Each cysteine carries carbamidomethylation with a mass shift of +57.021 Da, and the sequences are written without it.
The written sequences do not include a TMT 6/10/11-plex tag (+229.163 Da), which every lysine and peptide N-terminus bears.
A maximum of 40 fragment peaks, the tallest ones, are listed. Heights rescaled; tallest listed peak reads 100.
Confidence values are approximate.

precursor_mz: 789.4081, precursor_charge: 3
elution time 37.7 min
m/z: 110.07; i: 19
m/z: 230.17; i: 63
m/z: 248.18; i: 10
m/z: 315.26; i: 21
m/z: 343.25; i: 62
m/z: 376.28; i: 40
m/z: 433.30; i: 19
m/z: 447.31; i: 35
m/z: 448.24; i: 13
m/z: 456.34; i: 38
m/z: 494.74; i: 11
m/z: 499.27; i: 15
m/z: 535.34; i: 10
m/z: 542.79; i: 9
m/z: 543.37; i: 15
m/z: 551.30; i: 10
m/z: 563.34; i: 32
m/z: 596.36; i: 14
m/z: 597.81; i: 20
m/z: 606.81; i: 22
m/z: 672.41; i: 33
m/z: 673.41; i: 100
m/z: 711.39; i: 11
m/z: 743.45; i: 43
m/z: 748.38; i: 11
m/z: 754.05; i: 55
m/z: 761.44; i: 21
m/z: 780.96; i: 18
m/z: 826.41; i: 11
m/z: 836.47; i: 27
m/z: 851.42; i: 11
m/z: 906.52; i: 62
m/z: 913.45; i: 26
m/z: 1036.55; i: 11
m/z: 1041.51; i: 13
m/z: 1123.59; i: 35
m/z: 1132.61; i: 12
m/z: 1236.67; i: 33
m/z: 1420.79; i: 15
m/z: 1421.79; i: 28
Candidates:
- W(+31.99)LHGLESQIQSDDYGK (confidence 0.90)
Modifications: dioxidation on W1; Monoisotopic mass: 2365.1956 Da; Precursor error: +2.9 ppm; Cleavages seen: 11 of 15; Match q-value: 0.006; Source protein: Spectrin beta chain (Sptbn1, A6JQC5); Organism: Rattus norvegicus; Observed mass: 2365.202 Da; Residues the ladder does not order: L2-E6
Fragment annotation: {"whole tag": 230.17, "y1": 376.28, "y6": 913.45, "b8++": 606.81, "b8-H2O++": 597.81, "H immonium": 110.07, "y2": 433.30, "b6++": 499.27, "y3": 596.36, "b1": 448.24, "y7": 1041.51, "y4": 711.39, "y5": 826.41, "b7++": 542.79}

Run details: The material is from Rattus norvegicus. Conditions of this sample: material: adenohypophysis; multiplexed conditions: negative control and GnRH (gonadorelin) treated. Proteolytic enzyme: trypsin. Instrument: Q Exactive HF; fragmentation: HCD.